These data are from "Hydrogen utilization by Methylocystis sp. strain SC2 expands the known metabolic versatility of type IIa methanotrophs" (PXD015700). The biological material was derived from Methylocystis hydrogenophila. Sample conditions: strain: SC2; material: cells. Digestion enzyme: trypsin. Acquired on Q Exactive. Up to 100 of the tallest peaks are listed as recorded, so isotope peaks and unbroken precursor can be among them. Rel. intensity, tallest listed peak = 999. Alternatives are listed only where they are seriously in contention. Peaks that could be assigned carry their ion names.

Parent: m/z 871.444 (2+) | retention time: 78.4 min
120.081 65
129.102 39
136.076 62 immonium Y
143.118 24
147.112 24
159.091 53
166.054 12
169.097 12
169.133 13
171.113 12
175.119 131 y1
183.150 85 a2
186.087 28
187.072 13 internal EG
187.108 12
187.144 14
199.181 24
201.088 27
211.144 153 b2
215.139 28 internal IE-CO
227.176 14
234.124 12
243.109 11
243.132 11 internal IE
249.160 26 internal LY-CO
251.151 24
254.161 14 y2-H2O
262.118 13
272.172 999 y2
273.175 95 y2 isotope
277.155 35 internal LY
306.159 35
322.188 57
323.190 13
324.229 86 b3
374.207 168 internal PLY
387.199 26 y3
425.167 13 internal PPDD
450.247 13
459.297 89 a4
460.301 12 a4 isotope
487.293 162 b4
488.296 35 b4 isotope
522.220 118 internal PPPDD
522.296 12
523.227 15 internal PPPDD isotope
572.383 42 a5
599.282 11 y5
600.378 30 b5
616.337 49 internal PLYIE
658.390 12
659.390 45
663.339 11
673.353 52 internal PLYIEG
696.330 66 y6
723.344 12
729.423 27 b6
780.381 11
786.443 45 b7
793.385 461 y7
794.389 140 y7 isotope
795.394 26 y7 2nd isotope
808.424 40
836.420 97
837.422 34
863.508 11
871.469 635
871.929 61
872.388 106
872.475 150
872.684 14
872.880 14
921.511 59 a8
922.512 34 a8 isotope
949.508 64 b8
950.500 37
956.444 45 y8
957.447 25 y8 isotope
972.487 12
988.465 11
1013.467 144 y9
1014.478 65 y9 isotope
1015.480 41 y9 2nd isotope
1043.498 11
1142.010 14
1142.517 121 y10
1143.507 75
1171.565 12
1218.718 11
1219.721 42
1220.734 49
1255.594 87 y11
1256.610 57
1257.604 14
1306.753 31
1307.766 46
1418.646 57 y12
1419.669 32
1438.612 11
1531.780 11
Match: LPLYIEGYPPPDDPR
Probability: 0.99
PTMs: none
Calculated mass: 1740.8723 Da
Backbone bonds with an ion: 12 of 14
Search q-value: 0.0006
Observed mass: 1740.873 Da
Residues whose order the peaks leave open: L1-P2, P11-D12